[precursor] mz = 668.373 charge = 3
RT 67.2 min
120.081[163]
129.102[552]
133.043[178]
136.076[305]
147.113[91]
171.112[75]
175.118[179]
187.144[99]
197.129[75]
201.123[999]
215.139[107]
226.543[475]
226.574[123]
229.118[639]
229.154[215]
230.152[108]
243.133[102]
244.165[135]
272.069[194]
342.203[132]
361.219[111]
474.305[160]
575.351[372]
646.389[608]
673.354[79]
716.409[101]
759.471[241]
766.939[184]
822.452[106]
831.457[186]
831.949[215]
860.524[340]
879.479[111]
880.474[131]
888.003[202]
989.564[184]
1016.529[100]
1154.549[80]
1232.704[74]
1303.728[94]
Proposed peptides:
* DLLETKADKETLATLVSR (very strong)
PTMs: none
Monoisotopic mass: 2002.0946 Da
Matched intensity: 64%
Backbone bonds with an ion: 14 of 17
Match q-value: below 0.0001
Stretches of unproven order: D1-L2, D8-K9, V16-S17
Fragment matches: 201.12 a2 | 229.12 b2 | 646.39 y6 | 575.35 y5 | 860.52 y8 | 759.47 y7 | 888.00 y16++ | 831.46 y15++ | 766.94 y14++ | 989.56 y9 | 175.12 y1 | 474.31 y4 | 342.20 b3 | 879.48 y16-NH3++ | 361.22 y3 | 230.15 internal TK | 215.14 internal TL | 822.45 y15-H2O++ | 243.13 internal LE | 716.41 y13++ | 187.14 internal TL-CO | 1303.73 y12 | 197.13 internal TL-H2O | 1232.70 y11

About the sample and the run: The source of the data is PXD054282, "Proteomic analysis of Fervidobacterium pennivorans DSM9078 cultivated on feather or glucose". The sample was obtained from Fervidobacterium pennivorans DSM 9078. Experimental condition: strain: DSM 9078; genome: CP003260. The sample was digested using trypsin. For these measurements the instrument was Orbitrap Exploris 480.